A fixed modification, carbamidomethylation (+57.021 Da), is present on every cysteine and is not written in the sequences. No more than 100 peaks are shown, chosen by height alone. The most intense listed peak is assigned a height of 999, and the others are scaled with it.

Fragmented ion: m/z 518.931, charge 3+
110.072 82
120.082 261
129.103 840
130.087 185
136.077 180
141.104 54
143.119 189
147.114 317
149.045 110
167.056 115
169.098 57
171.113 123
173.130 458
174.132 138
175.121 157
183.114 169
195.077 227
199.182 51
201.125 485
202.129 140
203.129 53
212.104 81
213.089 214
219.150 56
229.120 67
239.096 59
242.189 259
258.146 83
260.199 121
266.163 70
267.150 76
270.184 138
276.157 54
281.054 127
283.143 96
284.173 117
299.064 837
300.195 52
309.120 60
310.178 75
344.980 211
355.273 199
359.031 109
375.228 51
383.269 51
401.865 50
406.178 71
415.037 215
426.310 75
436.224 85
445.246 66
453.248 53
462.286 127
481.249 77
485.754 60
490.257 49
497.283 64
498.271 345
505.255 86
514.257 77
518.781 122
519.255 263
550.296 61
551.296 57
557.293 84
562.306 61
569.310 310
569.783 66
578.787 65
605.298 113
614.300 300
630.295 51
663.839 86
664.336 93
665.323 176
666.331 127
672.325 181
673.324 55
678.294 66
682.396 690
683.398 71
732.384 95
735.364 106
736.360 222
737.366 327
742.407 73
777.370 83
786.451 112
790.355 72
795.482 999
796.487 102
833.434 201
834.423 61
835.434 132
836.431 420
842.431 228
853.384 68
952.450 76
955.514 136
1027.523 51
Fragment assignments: y1 (147.114), y2 (276.157), y3 (375.228), y4 (490.257), y6 (732.384), y7 (833.434), y8^2+ (485.754), y9 (1027.523), y9^2+ (514.257), y10^2+ (578.787), y11^2+ (614.300), y12^2+ (663.839), b2 (229.120), y1-H2O (129.103), y1-NH3 (130.087), y2-H2O (258.146), y9-H2O^2+ (505.255), y10-H2O^2+ (569.783), y11-H2O^2+ (605.298), b3-H2O (310.178), a2 (201.125), a3 (300.195), imm H (110.072), a2 13C (202.129), y12^2+ 13C (664.336)
Sequence: EVVAEGHTIEDVEK
Confidence: 99%
Intensity explained: 24%
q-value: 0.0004
Neutral mass: 1553.771 Da
Order taken from the database: E1-V2, I9-E10

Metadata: The proteins had been digested by trypsin. Instrument and fragmentation method: Orbitrap Fusion Lumos, HCD.